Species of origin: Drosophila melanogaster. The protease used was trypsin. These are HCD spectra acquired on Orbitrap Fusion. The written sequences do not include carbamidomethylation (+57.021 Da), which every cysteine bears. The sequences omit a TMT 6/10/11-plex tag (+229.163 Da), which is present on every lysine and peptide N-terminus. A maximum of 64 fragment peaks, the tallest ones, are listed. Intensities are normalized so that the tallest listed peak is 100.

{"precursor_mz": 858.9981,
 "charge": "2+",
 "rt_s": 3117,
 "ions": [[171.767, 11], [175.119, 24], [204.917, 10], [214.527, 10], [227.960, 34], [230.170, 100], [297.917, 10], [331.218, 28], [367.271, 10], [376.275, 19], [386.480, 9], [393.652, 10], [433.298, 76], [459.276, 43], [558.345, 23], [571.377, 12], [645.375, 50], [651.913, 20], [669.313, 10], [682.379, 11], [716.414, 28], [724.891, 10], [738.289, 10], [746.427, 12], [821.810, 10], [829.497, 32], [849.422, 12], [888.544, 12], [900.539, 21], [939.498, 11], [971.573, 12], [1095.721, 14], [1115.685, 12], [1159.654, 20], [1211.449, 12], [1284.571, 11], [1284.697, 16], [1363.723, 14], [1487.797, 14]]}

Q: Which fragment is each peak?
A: {"y(1)+": 376.28, "y(2)+": 433.30, "y(4)+": 645.38, "y(5)+": 746.43, "y(10)+": 1159.65, "b(1)+": 331.22, "b(2)+": 459.28, "b(3)+": 558.35, "b(5)+": 716.41, "b(6)+": 829.50, "b(7)+": 900.54, "b(8)+": 971.57, "b(11)+": 1284.70, "tag ion": 230.17}

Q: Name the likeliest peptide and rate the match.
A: TQVTGLAATPDGK (prob. 0.99)

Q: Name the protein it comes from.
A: peptidylprolyl isomerase (Dmel\CG3511, Q960Q8), residues 273 to 285.